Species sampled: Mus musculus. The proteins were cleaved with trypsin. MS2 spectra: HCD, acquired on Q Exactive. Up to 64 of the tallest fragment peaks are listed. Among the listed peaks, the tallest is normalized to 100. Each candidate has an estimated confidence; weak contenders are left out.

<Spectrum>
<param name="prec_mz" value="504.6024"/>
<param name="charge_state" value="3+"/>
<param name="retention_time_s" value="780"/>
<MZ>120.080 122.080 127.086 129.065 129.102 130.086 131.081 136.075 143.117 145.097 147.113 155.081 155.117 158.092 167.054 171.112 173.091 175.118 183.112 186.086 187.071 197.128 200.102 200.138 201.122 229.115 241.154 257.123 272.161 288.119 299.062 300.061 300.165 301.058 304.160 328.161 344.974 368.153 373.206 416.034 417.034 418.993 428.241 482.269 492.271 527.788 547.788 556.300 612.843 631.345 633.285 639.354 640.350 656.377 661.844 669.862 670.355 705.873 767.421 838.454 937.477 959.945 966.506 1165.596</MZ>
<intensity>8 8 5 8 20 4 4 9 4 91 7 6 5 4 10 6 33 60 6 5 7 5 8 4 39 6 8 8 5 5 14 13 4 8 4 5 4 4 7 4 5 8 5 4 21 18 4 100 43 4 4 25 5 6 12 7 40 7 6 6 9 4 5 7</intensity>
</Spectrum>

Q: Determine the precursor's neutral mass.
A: That works out to 1510.785 Da: (m/z − 1.00728) × 3.

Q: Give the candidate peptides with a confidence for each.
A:
1) TAN(+0.98)LGAGAAQPLRDR: 99%

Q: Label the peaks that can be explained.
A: 175.118 [y1]; 656.377 [y5]; 428.241 [y7 2+]; 492.271 [y9 2+]; 527.788 [y10 2+]; 556.300 [y11 2+]; 612.843 [y12 2+]; 670.355 [y13 2+]; 705.873 [y14 2+]; 173.091 [b2]; 288.119 [b3]; 158.092 [y1-NH3]; 639.354 [y5-NH3]; 838.454 [y7-NH3]; 966.506 [y9-NH3]; 547.788 [y11-NH3 2+]; 661.844 [y13-NH3 2+]; 155.081 [b2-H2O]; 145.097 [a2]; 129.065 [int. GA]; 143.117 [int. LG-CO]; 171.112 [int. LG]; 186.086 [int. GAG]; 187.071 [int. AN(+0.98)]; 200.102 [int. AQ]; 201.122 [int. N(+0.98)L-CO]; 229.115 [int. N(+0.98)L]; 257.123 [int. GAGA]; 328.161 [int. GAAQ]; 482.269 [int. PLRD]